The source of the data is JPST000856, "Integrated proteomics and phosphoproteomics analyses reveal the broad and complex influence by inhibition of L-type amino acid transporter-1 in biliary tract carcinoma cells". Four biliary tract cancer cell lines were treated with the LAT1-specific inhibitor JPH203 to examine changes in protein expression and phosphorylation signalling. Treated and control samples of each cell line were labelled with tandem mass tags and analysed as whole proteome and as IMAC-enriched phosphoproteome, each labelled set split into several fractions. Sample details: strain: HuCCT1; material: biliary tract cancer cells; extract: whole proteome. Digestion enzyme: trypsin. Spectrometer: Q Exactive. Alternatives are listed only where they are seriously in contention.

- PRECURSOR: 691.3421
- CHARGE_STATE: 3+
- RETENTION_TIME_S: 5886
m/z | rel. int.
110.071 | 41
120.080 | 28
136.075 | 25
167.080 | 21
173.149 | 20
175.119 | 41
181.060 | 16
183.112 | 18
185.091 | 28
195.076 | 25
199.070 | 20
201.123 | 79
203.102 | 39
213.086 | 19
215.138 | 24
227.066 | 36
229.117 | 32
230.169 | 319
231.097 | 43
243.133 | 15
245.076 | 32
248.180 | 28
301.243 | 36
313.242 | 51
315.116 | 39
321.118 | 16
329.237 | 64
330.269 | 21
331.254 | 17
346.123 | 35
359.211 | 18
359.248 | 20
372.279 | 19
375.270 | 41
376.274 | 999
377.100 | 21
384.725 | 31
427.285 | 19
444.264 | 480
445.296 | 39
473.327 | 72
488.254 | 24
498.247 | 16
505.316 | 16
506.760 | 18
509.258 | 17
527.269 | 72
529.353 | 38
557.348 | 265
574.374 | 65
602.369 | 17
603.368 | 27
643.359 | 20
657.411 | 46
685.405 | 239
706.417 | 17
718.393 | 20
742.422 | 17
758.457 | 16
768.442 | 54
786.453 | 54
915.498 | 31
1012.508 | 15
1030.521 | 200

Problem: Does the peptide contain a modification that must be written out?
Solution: Yes, list a TMT 6/10/11-plex tag on the N-terminus, trioxidation on C13 and a TMT 6/10/11-plex tag on K14.

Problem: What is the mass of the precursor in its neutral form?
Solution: The calculation (m/z − 1.00728) × 3 returns 2071.004 Da.

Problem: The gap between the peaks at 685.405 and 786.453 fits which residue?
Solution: The residue matching the gap of 101.048 is threonine (T), residue mass 101.048.

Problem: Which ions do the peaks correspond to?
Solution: [(376.274, "y1"), (527.269, "y2"), (329.237, "b1"), (444.264, "b2"), (557.348, "b3"), (685.405, "b4"), (786.453, "b5"), (915.498, "b6"), (1030.521, "b7"), (359.248, "y1-NH3"), (509.258, "y2-H2O"), (768.442, "b5-H2O"), (1012.508, "b7-H2O"), (301.243, "a1"), (529.353, "a3"), (657.411, "a4"), (758.457, "a5"), (201.123, "int DI-CO"), (203.102, "int TE-CO"), (213.086, "int TE-H2O"), (215.138, "int LE-CO"), (227.066, "int ED-H2O"), (229.117, "int DI"), (231.097, "int TE"), (243.133, "int LE"), (245.076, "int ED"), (346.123, "int TED"), (230.169, "intact tag")]

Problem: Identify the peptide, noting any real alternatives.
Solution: [TMT6plex]-VDIQTEDLEDGTC[Trioxidation]K[TMT6plex]
Estimated probability: 0.90
Competing matches: nothing close